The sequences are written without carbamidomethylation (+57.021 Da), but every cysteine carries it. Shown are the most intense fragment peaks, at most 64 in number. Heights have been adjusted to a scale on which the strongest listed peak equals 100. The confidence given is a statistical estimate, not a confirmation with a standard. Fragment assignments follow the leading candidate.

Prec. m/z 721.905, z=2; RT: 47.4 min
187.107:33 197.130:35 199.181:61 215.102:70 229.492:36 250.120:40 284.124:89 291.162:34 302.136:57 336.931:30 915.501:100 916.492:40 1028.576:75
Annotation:
a2 187.107
b2 215.102
b3-H2O 284.124
b3 302.136
y7 915.501
y8 1028.576
Best match: VDSLIFLTYLMK [probable]
Modifications: none
Chemical formula: C69H111N13O18S
Calculated monoisotopic mass: 1441.7891 Da
Intensity explained: 61%
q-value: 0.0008
Precursor neutral mass: 1441.795 Da

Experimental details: Experimental condition: organism: Plasmodium falciparum; strain: NF54; extract: streptavidin pull-down of biotinylated proteins; method: nanoLC-MS/MS Orbitrap Exploris 480 DDA positive mode. Cleavage enzyme: trypsin. Spectra were acquired by HCD fragmentation.